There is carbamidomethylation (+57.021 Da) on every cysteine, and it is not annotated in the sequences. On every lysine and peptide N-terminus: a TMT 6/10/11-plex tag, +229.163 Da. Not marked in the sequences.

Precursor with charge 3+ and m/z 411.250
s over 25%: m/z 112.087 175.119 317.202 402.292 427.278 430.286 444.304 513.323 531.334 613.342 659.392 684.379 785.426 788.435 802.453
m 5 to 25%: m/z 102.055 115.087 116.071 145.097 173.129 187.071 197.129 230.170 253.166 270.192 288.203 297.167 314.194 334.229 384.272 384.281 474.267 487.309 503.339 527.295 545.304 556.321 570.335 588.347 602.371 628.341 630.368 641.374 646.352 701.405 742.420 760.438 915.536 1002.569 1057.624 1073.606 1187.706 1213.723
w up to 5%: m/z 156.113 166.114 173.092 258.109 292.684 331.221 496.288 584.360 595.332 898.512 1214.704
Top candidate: SITAGELRR
Assignment confidence: very strong, 99%
Calculated monoisotopic mass: 1230.7247 Da
Matched intensity: 80%
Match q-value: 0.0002
From protein: Large ribosomal subunit protein uL13 (rplM, Q99S51)
Residues: 87-95
Measured neutral mass: 1230.728 Da
Residues whose order the peaks leave open: none
Annotated peaks: 102.055: imm. E; 112.087: imm. R-NH3; 145.097: internal TA-CO; 166.114: y2²⁺; 173.092: internal TA; 175.119: y1; 187.071: internal GE; 230.170: cleaved tag; 258.109: internal AGE; 270.192: internal LR; 314.194: y2-NH3; 317.202: b1; 331.221: y2; 402.292: a2; 427.278: y3-NH3; 430.286: b2; 444.304: y3; 503.339: a3; 513.323: b3-H2O; 531.334: b3; 556.321: y4-NH3; 584.360: b4-H2O; 602.371: b4; 613.342: y5-NH3; 630.368: y5; 659.392: b5; 684.379: y6-NH3; 701.405: y6; 760.438: a6; 785.426: y7-NH3; 788.435: b6; 802.453: y7; 898.512: y8-NH3; 915.536: y8; 1057.624: b8

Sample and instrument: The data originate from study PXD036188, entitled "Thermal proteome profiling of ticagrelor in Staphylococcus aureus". The sample originates from Staphylococcus aureus. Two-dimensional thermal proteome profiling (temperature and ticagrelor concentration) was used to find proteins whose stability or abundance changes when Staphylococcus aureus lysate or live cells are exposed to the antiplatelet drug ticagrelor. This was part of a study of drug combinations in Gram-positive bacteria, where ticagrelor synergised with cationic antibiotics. The sample: tmt mix: ticagrelor doses and temperatures (2D thermal proteome profiling). enzyme=trypsin. Which instrument? Q Exactive.